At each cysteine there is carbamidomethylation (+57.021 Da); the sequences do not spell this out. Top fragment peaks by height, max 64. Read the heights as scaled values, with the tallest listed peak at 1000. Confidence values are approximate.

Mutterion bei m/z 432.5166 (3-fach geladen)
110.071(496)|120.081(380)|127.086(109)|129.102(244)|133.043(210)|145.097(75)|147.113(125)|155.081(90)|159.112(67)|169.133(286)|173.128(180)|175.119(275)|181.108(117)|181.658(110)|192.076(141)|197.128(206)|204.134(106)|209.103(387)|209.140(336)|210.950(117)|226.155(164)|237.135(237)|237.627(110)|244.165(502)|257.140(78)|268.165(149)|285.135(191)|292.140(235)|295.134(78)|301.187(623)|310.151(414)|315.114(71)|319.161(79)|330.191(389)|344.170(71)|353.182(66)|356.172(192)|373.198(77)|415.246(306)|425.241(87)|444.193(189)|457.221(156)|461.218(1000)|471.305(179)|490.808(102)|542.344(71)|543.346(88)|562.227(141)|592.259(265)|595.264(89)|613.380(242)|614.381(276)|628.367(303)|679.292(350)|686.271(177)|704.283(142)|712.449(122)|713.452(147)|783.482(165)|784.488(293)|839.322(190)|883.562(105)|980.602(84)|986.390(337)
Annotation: 110.071 [imm H], 120.081 [imm F], 129.102 [y1-H2O], 133.043 [imm C(cam)], 145.097 [a2], 147.113 [y1], 155.081 [b2-H2O], 181.108 [int. AH-CO], 209.103 [int. AH], 226.155 [y2-H2O], 244.165 [y2], 257.140 [int. HF-CO], 285.135 [int. HF], 292.140 [b3-H2O], 301.187 [y3], 310.151 [b3], 315.114 [int. CGP], 356.172 [int. AHF], 444.193 [y4-NH3], 457.221 [b4], 461.218 [y4], 562.227 [y9++], 592.259 [y5], 679.292 [y6], 686.271 [b6-H2O], 704.283 [b6], 839.322 [y7], 986.390 [y8]
Proposed peptide: TAHFCSMCGPK [0.99]
Molecular formula: C53H82N16O16S3
Theoretical neutral mass: 1294.5257 Da
Precursor error: +1.8 ppm
Matched intensity: 56%
Cleavages seen: 9 of 10
Protein match: Phosphomethylpyrimidine synthase (thiC, P9WG79)
Order not fixed by the main ion series: T1-A2
Likely also present: VSQPVAVAAPAKR, charge 3, m/z 431.93; its peaks: 175.119 [y1], 471.305 [y4], 542.344 [y5], 613.380 [y6], 712.449 [y7], 783.482 [y8]

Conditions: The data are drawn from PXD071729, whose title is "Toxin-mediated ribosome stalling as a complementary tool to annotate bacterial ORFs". The biological source of the sample is Mycobacterium tuberculosis H37Rv. The digest was prepared with trypsin. What were the spectra measured on? Orbitrap Eclipse.